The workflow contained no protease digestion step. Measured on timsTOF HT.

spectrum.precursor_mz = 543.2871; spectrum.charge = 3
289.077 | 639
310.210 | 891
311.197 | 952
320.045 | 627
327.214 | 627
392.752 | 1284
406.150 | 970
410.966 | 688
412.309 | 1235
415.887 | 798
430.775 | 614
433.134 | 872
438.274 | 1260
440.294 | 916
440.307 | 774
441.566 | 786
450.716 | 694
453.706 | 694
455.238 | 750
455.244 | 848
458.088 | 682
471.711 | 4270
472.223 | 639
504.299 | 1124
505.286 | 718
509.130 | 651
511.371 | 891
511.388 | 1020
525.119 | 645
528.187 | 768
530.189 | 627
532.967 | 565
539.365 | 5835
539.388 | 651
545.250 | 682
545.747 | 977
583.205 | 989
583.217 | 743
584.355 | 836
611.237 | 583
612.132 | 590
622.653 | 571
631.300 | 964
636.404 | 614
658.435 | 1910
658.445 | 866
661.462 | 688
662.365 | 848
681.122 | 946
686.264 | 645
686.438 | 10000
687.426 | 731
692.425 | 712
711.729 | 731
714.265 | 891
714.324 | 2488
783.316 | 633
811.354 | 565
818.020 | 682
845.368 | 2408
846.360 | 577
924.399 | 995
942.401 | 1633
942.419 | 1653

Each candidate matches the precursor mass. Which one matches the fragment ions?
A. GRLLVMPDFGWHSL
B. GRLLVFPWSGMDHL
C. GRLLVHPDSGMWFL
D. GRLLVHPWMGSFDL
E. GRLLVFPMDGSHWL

E fits best.

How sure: 0.99
Peak labels:
| m/z | ion |
|---|---|
| 455.24 | y3 +HWL |
| 714.32 | y6 +DGS |
| 845.37 | y7 +M |
| 942.42 | y8 +P |
| 471.71 | y8²⁺ |
| 545.25 | y9²⁺ +F |
| 327.21 | b3 +GRL |
| 440.29 | b4 +L |
| 539.37 | b5 +V |
| 686.44 | b6 +F |
| 924.40 | y8-H2O |
| 511.37 | a5 |
| 658.45 | a6 |